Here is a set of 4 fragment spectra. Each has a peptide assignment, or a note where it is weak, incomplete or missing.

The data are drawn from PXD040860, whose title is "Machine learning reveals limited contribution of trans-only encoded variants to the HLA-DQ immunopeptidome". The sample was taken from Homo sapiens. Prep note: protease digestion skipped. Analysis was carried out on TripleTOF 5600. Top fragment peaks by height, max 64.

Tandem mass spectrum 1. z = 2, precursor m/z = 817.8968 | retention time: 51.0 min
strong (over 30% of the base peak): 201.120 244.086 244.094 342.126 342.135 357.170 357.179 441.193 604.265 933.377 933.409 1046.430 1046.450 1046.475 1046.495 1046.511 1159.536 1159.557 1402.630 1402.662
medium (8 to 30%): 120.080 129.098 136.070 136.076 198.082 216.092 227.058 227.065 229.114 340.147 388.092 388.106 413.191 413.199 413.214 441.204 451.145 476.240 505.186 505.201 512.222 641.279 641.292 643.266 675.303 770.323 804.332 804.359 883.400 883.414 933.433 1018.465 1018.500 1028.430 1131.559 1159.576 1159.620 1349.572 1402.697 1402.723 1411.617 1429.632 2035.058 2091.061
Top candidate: YPEDVAEELIQDIT [very high]
Elemental formula: C72H111N15O28 | Calculated mass: 1633.7723 Da | Error: +4.1 ppm | Protein: Ezrin (EZR, P15311) | Residues whose order the peaks leave open: Y1-D4, Q11-D12, I13-T14
Identified fragments: 136.076 imm(Y), 342.135 internal PED, 357.179 internal IQD, 441.204 internal PEDV, 476.240 y4, 505.186 b4, 604.265 b5, 641.279 internal PEDVAE, 675.303 b6, 804.332 b7, 933.377 b8, 1018.465 a9, 1028.430 b9-H2O, 1046.475 b9, 1131.559 a10, 1159.557 b10, 1402.630 b12

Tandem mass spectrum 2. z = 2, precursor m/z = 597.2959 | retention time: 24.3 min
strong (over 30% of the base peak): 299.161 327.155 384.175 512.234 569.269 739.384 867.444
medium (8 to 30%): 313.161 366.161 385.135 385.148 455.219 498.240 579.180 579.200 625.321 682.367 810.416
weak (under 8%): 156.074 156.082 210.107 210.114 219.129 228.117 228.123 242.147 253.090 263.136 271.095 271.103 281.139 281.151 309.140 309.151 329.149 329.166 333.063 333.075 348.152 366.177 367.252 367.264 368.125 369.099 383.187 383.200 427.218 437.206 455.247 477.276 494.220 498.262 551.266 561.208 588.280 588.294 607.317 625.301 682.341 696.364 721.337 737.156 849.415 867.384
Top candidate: [Acetyl]-AAAAAGLGGGGAGPGP [low]
Identified fragments: 228.123 a3, 242.147 internal AGL, 309.151 b4-H2O, 327.155 b4, 427.218 a6, 437.206 b6-H2O, 455.219 b6, 512.234 y7, 569.269 y8, 588.294 p-H2O++, 607.317 b8-H2O, 625.321 b8, 682.341 b9, 721.337 b10-H2O, 739.384 b10, 849.415 b12-H2O, 867.444 b12

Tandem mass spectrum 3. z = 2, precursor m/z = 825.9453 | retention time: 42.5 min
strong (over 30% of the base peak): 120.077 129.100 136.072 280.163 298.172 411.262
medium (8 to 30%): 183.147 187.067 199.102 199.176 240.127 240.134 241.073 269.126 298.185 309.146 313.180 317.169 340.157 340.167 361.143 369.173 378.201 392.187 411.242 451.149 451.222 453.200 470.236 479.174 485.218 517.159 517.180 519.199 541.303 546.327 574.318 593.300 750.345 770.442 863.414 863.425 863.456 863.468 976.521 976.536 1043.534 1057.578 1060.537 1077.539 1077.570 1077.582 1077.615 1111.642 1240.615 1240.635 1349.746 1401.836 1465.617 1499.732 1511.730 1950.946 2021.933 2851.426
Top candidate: SPLLYTLIEKTMQN [high]
Elemental formula: C74H123N17O23S | Calculated mass: 1649.8698 Da | Error: +3.8 ppm | Protein: Transferrin receptor protein 1 (TFRC, P02786) | Residues whose order the peaks leave open: S1-L3, E9-N14
Identified fragments: 280.163 b3-H2O, 298.172 b3, 378.201 internal LYT, 411.262 b4, 546.327 a5, 574.318 b5, 750.345 y6, 770.442 b7-H2O, 863.425 y7, 976.521 y8, 1060.537 y9-NH3, 1077.570 y9, 1240.615 y10

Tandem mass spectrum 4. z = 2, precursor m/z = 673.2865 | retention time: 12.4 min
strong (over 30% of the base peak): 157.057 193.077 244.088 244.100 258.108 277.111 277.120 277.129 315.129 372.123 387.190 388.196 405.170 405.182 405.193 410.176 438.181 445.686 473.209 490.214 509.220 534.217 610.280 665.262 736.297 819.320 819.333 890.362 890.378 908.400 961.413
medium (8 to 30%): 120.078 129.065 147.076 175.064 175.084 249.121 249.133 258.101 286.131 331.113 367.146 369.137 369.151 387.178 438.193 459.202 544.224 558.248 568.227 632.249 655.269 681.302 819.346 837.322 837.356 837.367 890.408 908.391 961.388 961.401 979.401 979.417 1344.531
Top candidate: FEQEMATAASSSS [very high]
Elemental formula: C54H84N14O24S | Calculated mass: 1344.5504 Da | Error: +6.0 ppm | Residues whose order the peaks leave open: F1-E2
Identified fragments: 120.078 imm(F), 193.077 y2, 249.121 a2, 277.120 b2, 367.146 y4, 387.178 b3-H2O, 405.182 b3, 438.181 y5, 509.220 y6, 534.217 b4, 610.280 y7, 665.262 b5, 681.302 y8, 736.297 b6, 819.333 b7-H2O, 837.356 b7, 890.378 b8-H2O, 908.391 b8, 961.413 b9-H2O, 979.417 b9